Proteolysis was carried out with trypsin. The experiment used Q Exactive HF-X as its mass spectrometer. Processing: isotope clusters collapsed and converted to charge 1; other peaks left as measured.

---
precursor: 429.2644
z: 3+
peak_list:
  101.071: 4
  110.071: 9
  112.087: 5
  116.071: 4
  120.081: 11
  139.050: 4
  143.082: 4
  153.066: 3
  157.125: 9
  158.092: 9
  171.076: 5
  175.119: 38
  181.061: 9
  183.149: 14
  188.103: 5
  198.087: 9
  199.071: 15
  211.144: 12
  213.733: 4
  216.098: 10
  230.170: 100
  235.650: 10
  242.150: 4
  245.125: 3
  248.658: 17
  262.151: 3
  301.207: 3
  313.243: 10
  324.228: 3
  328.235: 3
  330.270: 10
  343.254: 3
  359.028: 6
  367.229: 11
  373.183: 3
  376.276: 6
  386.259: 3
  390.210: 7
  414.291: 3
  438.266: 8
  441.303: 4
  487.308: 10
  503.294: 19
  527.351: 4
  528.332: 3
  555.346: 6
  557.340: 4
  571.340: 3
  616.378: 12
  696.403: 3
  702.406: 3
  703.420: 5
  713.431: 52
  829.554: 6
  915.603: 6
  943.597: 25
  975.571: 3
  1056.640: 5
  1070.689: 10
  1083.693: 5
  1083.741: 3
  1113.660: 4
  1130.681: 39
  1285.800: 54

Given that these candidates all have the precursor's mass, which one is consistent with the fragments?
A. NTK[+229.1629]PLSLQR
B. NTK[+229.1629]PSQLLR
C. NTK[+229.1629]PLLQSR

(C)

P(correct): 99%
Fragment assignments: Imm-Q 101.07, Imm-R-NH3 112.09, y1-NH3 158.09, y1 175.12, a2 188.10, b2-H2O 198.09, b2-NH3 199.07, b2 216.10, intact tag 230.17, y2-NH3 245.13, y2 262.15, PLL internal 324.23, y3-NH3 373.18, y3 390.21, y4 503.29, b3-H2O 555.35, y5 616.38, y6-NH3 696.40, y6 713.43, y7 1070.69